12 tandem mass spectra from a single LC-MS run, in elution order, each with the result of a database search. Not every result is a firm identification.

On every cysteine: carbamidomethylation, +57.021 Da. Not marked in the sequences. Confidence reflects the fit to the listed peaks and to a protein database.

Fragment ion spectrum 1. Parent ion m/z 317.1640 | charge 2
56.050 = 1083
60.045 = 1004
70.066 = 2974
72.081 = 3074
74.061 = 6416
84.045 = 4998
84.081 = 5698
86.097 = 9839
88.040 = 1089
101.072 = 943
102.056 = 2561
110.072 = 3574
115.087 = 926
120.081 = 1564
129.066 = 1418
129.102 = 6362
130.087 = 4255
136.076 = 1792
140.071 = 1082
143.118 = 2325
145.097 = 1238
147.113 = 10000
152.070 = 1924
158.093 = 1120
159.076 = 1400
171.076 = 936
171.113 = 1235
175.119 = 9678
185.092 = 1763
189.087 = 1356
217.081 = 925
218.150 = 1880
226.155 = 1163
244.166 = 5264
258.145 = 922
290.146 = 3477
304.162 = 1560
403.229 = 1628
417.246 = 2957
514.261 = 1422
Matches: no reliable match

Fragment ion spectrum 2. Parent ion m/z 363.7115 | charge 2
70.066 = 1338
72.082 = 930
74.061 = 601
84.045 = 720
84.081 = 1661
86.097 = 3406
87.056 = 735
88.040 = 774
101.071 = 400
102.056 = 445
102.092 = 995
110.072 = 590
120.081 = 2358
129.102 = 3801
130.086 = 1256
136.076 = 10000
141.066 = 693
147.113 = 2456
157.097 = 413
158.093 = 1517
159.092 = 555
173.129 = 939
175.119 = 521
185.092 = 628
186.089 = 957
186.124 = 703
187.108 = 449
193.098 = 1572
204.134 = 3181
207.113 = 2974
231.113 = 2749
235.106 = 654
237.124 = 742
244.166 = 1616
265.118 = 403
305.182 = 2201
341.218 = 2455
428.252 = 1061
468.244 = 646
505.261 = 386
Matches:
#1 NALSPPK (fairly confident)
Formula: C32H55N9O10
Labelled peaks: 70.066: Imm-P | 84.081: Imm-K-NH3 | 86.097: Imm-L/I | 87.056: a1 | 129.102: y1-H2O | 130.086: y1-NH3 | 147.113: y1 | 158.093: a2 | 186.089: b2 | 244.166: y2 | 341.218: y3 | 428.252: y4

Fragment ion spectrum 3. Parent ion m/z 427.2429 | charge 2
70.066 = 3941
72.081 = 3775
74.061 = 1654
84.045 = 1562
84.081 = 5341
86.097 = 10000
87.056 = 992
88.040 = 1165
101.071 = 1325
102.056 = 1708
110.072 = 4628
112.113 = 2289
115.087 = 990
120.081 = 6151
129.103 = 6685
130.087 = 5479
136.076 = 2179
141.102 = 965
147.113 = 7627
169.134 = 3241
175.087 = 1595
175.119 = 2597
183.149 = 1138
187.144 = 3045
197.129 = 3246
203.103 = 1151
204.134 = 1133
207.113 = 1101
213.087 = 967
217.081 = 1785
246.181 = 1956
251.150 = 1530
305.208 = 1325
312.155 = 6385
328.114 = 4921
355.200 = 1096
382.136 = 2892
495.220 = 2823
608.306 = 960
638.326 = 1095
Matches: not identified

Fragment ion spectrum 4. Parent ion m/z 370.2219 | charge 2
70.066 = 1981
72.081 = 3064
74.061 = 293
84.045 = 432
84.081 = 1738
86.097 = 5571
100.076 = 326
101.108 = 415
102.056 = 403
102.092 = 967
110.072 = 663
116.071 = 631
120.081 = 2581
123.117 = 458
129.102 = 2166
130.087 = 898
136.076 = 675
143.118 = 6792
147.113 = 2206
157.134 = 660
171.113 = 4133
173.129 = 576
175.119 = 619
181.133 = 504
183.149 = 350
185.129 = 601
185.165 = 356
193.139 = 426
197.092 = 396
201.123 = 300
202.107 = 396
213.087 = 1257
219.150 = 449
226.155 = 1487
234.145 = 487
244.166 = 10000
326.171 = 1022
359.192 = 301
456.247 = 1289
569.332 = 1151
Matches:
#1 IGLPDPK (fairly confident)
Formula: C34H58N8O10
Organism: Caenorhabditis elegans
Labelled peaks: 70.066: Imm-P | 84.081: Imm-K-NH3 | 86.097: Imm-L/I | 101.108: Imm-K | 129.102: y1-H2O | 130.087: y1-NH3 | 143.118: a2 | 147.113: y1 | 171.113: b2 | 213.087: internal PD | 226.155: y2-H2O | 244.166: y2 | 326.171: internal LPD | 359.192: y3 | 456.247: y4 | 569.332: y5

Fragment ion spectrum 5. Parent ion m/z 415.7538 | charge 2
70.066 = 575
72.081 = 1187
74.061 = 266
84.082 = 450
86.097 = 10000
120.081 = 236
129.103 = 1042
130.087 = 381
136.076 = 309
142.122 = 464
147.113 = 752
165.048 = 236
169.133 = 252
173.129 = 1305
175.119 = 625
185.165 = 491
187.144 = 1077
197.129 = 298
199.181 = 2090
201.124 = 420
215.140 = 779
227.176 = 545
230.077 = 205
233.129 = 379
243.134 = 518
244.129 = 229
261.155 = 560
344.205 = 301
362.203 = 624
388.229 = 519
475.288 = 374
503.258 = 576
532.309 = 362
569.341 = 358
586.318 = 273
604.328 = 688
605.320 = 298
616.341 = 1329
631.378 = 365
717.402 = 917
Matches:
#1 ILELTNK (fairly confident)
Formula: C37H67N9O12
Organism: Caenorhabditis elegans
Labelled peaks: 74.061: Imm-T | 84.082: Imm-K-NH3 | 86.097: Imm-L/I | 129.103: y1-H2O | 130.087: y1-NH3 | 147.113: y1 | 187.144: internal LT-CO | 197.129: internal LT-H2O | 199.181: a2 | 215.140: internal LT | 227.176: b2 | 243.134: internal LE | 244.129: y2-NH3 | 261.155: y2 | 362.203: y3 | 475.288: y4 | 586.318: y5-H2O | 604.328: y5

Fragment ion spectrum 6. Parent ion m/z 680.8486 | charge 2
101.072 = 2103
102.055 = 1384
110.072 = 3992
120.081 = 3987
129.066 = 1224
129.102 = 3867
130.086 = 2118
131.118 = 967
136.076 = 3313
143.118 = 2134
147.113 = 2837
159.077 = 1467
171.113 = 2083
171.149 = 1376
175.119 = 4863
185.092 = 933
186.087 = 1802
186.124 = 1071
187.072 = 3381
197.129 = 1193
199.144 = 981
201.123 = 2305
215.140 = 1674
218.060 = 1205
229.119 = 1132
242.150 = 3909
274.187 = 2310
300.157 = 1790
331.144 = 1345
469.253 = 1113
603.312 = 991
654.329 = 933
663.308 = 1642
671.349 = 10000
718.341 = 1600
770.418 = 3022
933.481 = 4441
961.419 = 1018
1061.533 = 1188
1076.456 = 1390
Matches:
#1 GELQYVPNGEVR (confident)
Formula: C59H93N17O20
Organism: Caenorhabditis elegans
Labelled peaks: 101.072: Imm-Q | 102.055: Imm-E | 136.076: Imm-Y | 159.077: a2 | 175.119: y1 | 187.072: b2 | 197.129: internal VP | 201.123: internal EV-CO | 229.119: internal EV | 242.150: internal LQ | 274.187: y2 | 300.157: b3 | 671.349: y6 | 770.418: y7 | 933.481: y8 | 1061.533: y9

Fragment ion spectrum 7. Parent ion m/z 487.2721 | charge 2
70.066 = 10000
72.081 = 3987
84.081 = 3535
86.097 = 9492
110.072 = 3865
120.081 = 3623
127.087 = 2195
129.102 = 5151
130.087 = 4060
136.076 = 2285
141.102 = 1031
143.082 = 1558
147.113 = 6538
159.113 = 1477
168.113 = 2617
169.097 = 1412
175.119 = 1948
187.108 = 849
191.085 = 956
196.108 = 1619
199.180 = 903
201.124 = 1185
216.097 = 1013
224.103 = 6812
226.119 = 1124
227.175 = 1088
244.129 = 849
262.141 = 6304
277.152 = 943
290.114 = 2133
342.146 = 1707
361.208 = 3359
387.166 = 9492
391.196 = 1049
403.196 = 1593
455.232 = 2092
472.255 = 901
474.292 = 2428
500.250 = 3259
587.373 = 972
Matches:
#1 AGKDQIVDK (leaning)
Labelled peaks: 72.081: Imm-V | 84.081: Imm-K-NH3 | 86.097: Imm-L/I | 129.102: y1-H2O | 130.087: y1-NH3 | 147.113: y1 | 244.129: y2-H2O | 262.141: y2 | 361.208: y3 | 472.255: a5 | 474.292: y4 | 500.250: b5

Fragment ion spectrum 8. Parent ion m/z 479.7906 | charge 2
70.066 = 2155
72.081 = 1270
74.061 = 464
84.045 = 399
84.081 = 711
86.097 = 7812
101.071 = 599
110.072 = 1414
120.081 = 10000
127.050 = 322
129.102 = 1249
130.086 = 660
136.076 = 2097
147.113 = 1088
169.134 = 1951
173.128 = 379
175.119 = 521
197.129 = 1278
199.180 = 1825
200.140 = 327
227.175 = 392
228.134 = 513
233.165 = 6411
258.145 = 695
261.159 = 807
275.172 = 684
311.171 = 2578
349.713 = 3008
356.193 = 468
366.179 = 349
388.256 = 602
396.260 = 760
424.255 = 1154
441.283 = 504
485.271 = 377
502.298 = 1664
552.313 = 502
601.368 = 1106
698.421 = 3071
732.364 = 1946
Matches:
#1 FLPVNLQK (confident)
Formula: C46H75N11O11
Organism: Caenorhabditis elegans
Labelled peaks: 70.066: Imm-P | 72.081: Imm-V | 84.045: Imm-Q-NH3 | 84.081: Imm-K-NH3 | 86.097: Imm-L/I | 101.071: Imm-Q | 120.081: Imm-F | 129.102: y1-H2O | 130.086: y1-NH3 | 147.113: y1 | 169.134: internal PV-CO | 197.129: internal PV | 200.140: internal NL-CO | 228.134: internal NL | 233.165: a2 | 258.145: y2-NH3 | 261.159: b2 | 275.172: y2 | 311.171: internal PVN | 349.713: y6 2+ | 356.193: internal NLQ | 388.256: y3 | 424.255: internal LPVN | 485.271: y4-NH3 | 502.298: y4 | 552.313: internal PVNLQ | 601.368: y5 | 698.421: y6

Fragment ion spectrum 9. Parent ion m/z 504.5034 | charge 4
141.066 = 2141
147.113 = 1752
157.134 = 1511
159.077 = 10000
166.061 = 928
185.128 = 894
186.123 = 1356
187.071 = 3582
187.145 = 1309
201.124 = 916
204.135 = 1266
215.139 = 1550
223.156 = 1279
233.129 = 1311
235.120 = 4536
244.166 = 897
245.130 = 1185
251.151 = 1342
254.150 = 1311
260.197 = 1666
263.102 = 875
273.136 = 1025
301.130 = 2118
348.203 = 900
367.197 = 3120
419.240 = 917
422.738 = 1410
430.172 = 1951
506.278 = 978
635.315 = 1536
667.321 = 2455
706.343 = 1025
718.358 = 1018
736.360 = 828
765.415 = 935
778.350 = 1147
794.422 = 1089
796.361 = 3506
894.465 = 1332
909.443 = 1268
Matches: not identified

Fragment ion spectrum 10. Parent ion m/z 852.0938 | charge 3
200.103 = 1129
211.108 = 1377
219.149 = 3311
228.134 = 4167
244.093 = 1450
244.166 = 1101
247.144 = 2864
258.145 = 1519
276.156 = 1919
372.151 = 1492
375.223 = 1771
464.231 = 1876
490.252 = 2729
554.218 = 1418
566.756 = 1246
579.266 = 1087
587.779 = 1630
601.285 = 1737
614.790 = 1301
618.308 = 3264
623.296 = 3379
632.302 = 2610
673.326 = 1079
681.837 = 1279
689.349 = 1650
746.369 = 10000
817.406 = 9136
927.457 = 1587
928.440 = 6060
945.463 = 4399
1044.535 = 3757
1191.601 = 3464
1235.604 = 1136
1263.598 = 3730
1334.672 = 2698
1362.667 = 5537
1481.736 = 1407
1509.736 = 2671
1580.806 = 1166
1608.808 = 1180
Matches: unidentified
Several fragments fit a peptide of similar m/z: LNSFTERDQTAVFVQAGAQDVEK/3 at m/z 851.76, with 228.134: b2 | 276.156: y2 | 375.223: y3 | 490.252: y4 | 618.308: y5 | 689.349: y6 | 746.369: y7 | 817.406: y8 | 945.463: y9 | 1044.535: y10 | 1191.601: y11 | 1263.598: b11 | 1362.667: b12 | 1509.736: b13 | 1608.808: b14

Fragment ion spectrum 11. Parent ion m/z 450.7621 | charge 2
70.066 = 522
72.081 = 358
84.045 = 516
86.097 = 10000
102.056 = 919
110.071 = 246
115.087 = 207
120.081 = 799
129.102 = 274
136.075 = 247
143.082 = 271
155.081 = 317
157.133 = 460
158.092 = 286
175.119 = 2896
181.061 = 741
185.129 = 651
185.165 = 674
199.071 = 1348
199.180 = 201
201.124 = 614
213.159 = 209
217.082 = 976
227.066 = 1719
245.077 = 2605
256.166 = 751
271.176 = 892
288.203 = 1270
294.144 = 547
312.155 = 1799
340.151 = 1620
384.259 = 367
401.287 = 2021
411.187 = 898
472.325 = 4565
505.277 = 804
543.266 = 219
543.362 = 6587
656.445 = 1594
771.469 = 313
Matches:
#1 EDIAALLR (confident)
Formula: C39H69N11O13
Labelled peaks: 84.045: Imm-E-H2O | 86.097: Imm-L/I | 102.056: a1 | 115.087: internal AA-CO | 143.082: internal AA | 157.133: internal IA-CO | 158.092: y1-NH3 | 175.119: y1 | 185.129: internal IA | 217.082: a2 | 227.066: b2-H2O | 245.077: b2 | 256.166: internal IAA | 271.176: y2-NH3 | 288.203: y2 | 340.151: b3-H2O | 384.259: y3-NH3 | 401.287: y3 | 411.187: b4-H2O | 472.325: y4 | 543.362: y5 | 656.445: y6 | 771.469: y7

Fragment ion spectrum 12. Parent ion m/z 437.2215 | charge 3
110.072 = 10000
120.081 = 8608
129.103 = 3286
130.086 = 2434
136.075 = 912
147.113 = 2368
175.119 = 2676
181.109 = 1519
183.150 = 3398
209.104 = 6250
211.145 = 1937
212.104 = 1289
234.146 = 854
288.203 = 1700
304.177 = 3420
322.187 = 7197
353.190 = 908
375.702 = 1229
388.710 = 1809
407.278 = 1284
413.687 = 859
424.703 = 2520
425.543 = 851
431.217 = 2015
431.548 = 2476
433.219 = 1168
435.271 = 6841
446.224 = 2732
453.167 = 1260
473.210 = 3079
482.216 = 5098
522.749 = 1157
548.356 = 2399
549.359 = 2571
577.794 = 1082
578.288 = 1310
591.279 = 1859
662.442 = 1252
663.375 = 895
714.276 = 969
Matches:
#1 KTSNEKCDSLK (leaning)
#2 ITDNFRNTNSK (doubtful)
More than one sequence is compatible with the scan.
Labelled peaks, assuming the first: 129.103: y1-H2O | 130.086: y1-NH3 | 147.113: y1 | 375.702: y6 2+ | 424.703: b7 2+ | 431.217: p-H2O 3+ | 431.548: p-NH3 3+ | 473.210: b8-H2O 2+ | 482.216: b8 2+ | 591.279: y10 2+

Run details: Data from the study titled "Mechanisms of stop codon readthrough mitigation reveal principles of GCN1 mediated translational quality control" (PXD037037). Organisms in this study: Caenorhabditis elegans and Homo sapiens. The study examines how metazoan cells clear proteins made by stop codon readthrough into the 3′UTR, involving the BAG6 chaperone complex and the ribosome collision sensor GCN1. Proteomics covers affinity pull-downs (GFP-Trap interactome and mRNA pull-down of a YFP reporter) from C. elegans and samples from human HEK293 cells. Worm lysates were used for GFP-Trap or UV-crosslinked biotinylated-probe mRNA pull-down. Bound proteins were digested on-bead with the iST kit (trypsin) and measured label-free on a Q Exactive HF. Proteins were proteolysed with trypsin. For these measurements the instrument was Q Exactive HF and fragmentation was done by HCD.